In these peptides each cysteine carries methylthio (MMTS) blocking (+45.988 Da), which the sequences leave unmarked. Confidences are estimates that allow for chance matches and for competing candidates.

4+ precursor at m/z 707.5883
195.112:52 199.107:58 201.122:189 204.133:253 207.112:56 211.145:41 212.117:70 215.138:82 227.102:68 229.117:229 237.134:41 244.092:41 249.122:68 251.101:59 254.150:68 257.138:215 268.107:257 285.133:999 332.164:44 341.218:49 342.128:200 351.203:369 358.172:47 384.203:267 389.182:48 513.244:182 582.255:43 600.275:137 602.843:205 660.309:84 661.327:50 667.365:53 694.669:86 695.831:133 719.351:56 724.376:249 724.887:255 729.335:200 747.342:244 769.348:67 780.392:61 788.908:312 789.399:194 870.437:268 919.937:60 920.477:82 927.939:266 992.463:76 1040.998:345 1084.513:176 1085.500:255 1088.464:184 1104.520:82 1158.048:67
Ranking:
  FHVEFSPEDYENEKRPEFGTTLR (99%)
Modified residues: none | Molecular formula: C127H183N33O41 | Theoretical neutral mass: 2826.3249 Da | Error: -0.3 ppm | Bonds covered: 13 of 22 | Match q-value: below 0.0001 | Neutral mass: 2826.324 Da
Ions assigned: 285.133: b(2), 1040.998: y(17)^2+, 788.908: y(13)^2+, 870.437: y(14)^2+, 384.203: b(3), 927.939: y(15)^2+, 724.376: y(12)^2+, 747.342: b(6), 229.117: VE internal, 257.138: a(2), 602.843: y(10)^2+, 729.335: b(6)-H2O, 342.128: PED internal, 201.122: VE-CO internal, 1088.464: b(9), 513.244: b(4), 1084.513: y(18)^2+, 660.309: b(5), 920.477: y(8), 215.138: TL internal, 992.463: y(16)^2+, 227.102: PE internal, 1158.048: y(19)^2+, 780.392: y(13)-NH3^2+, 199.107: PE-CO internal, 719.351: a(6), 667.365: y(11)^2+, 244.092: EN internal, 237.134: HV internal

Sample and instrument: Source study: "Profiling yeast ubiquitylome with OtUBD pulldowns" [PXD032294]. Source species: Saccharomyces cerevisiae. Experimental condition: material: whole cell lysate, affinity pulldown eluate; medium: YPD; time: mid-exponential phase. The protease here was trypsin. For these measurements the instrument was Q Exactive.